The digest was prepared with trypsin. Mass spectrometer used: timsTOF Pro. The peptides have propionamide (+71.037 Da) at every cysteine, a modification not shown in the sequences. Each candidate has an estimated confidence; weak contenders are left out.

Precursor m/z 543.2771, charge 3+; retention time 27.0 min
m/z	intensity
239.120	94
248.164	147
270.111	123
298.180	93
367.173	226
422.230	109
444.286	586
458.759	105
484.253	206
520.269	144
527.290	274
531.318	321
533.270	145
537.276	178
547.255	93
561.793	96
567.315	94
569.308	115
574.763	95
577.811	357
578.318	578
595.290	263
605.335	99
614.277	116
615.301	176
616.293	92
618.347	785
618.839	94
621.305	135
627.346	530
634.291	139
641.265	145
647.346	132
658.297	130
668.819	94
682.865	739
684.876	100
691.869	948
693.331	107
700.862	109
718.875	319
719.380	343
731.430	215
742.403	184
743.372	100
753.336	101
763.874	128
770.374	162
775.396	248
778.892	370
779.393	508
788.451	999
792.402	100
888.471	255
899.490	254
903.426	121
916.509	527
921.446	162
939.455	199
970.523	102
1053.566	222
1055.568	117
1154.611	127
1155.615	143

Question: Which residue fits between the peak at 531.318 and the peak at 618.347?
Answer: The gap amounts to 87.029; the matching residue is serine (S) at residue mass 87.032.

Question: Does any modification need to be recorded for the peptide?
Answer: No, none.

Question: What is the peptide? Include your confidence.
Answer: ACEVTHQGLSSPVTK
How sure: near certain, 99%

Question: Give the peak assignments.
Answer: y2 = 248.164 | internal-THQ = 367.173 | y4 = 444.286 | y9(2+) = 458.759 | y10(2+) = 527.290 | y5 = 531.318 | parent-H2O(3+) = 537.276 | y11-NH3(2+) = 569.308 | y11(2+) = 577.811 | y6 = 618.347 | y12-NH3(2+) = 618.839 | y12(2+) = 627.346 | y13-H2O(2+) = 682.865 | y13(2+) = 691.869 | y7 = 731.430 | y14-NH3(2+) = 770.374 | y14(2+) = 778.892 | y14(2+)+i = 779.393 | y8 = 788.451 | y9-NH3 = 899.490 | y9 = 916.509 | y10 = 1053.566 | y11 = 1154.611 | y11+i = 1155.615

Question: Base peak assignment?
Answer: At m/z 788.451 the ion is y8, which denotes the last 8 residues (GLSSPVTK), charge 1+.

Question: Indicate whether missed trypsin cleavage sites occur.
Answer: Count: 0.

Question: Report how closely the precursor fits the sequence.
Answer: Using the theoretical m/z of 543.2751, one obtains an error of +3.6 ppm.